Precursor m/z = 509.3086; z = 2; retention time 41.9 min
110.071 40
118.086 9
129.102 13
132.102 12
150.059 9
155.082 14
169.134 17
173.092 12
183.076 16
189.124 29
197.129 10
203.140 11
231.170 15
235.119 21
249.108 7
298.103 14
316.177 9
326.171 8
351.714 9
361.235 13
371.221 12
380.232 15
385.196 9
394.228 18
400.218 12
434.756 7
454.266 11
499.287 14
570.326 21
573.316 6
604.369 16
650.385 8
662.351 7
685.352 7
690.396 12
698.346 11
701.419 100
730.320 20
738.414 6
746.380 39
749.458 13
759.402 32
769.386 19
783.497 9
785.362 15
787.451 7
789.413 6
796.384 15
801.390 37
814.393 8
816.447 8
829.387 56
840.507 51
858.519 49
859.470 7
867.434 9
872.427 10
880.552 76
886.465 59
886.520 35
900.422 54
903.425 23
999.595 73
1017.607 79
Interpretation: HPVEKPVVL
Chance of being right: 98%
Modifications: none; Calculated monoisotopic mass: 1016.6019 Da; Precursor error: +0.8 ppm; Bonds covered: 4 of 8; Measured neutral mass: 1016.603 Da; Order taken from the database: V3-V7
Ions assigned: 110.071 imm(H), 132.102 y1, 231.170 y2, 235.119 b2, 316.177 b3-H2O, 394.228 b7 2+, 434.756 b8-H2O 2+, 573.316 b5-H2O, 783.497 y7, 787.451 b7, 858.519 a8, 880.552 y8, 886.520 b8, 1017.607 p

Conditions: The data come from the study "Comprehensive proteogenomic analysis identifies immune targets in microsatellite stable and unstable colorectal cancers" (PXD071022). The sample material stems from Homo sapiens. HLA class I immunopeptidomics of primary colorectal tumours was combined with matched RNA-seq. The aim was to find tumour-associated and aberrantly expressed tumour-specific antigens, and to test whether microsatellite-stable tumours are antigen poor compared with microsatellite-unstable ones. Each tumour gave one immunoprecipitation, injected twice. Conditions of this sample: material: primary tumor tissue (rectum); clinical group: rectum adenocarcinoma; extract: HLA class I peptides (W6/32 immunoprecipitation). Enzyme: none (no digestion step). The experiment used Orbitrap Ascend as its mass spectrometer.